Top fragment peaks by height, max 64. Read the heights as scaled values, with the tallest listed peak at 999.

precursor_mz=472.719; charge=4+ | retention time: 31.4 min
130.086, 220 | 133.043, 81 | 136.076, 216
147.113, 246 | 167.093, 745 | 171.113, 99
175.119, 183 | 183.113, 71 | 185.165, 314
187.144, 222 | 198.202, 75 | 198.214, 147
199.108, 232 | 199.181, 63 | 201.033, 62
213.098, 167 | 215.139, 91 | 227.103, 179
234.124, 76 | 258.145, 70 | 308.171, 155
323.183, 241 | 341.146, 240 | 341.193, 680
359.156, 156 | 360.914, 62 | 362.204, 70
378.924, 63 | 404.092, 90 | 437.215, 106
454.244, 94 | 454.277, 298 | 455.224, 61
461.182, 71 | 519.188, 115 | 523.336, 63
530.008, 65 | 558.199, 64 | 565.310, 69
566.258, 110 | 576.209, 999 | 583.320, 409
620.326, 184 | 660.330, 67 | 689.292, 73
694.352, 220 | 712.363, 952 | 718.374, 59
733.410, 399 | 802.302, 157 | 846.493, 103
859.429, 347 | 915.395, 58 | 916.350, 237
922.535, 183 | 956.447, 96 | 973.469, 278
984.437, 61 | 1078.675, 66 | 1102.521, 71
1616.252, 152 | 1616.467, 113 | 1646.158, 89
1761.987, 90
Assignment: IGC[Carbamidomethyl]KDDPENFEEIH[Carbamidomethyl]K, probability 0.90
Modified residues: carbamidomethylation on C3 and carbamidomethylation on H14
Theoretical neutral mass: 1886.8469 Da
Share of listed intensity explained: 44%
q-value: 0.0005
Observed mass: 1886.847 Da
Annotated peaks:
y1-NH3	130.086
immonium C(cam)	133.043
y1	147.113
b2	171.113
y2-H2O	323.183
int. PEN	341.146
y2	341.193
int. KDD	359.156
int. EIH[Carbamidomethyl]	437.215
y3	454.277
int. GC[Carbamidomethyl]KD	461.182
int. C[Carbamidomethyl]KDD	519.188
y4-H2O	565.310
int. EEIH[Carbamidomethyl]	566.258
y4	583.320
b6	689.292
y5-H2O	694.352
y5	712.363
y6	859.429
b8	915.395
y7-NH3	956.447
y7	973.469
y8	1102.521

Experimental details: The biological source of the sample is Schistosoma mansoni. The sample: material: esophageal fragment; time: adult, 45 days after mouse infection. Proteins were subjected to digestion with trypsin.